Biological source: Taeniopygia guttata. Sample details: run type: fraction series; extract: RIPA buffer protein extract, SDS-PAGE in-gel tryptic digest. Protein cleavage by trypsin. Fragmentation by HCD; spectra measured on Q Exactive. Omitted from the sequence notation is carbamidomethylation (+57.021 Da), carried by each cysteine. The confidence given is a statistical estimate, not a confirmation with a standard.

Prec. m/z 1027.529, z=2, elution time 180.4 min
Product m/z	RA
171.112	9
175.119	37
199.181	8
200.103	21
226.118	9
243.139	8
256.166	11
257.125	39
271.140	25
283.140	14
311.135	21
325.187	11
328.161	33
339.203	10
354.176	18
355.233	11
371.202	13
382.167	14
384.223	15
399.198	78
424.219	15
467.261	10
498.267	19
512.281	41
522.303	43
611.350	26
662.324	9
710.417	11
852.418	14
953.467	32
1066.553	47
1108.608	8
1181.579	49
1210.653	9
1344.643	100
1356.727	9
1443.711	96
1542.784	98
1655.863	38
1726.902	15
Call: GAQAAIVVYDITNTDTFVR (prob. 99%)
Calculated monoisotopic mass: 2053.0480 Da | Share of listed intensity explained: 84% | Backbone bonds with an ion: 12 of 18 | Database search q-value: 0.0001 | Source protein: small monomeric GTPase (RAB5C, B5G1H7) | Taxon: Taeniopygia guttata | Neutral mass: 2053.043 Da | Stretches of unproven order: G1-Q3, N13-D15, T16-V18
Annotated peaks: 175.119 -> y1, 200.103 -> int AQ, 256.166 -> int AAI, 257.125 -> b3, 271.140 -> int AQA, 311.135 -> b4-NH3, 328.161 -> b4, 355.233 -> int AAIV, 371.202 -> a5, 384.223 -> int QAAI, 399.198 -> b5, 512.281 -> b6, 522.303 -> y4, 611.350 -> b7, 710.417 -> b8, 852.418 -> y7, 953.467 -> y8, 1066.553 -> y9, 1181.579 -> y10, 1344.643 -> y11, 1443.711 -> y12, 1542.784 -> y13, 1655.863 -> y14, 1726.902 -> y15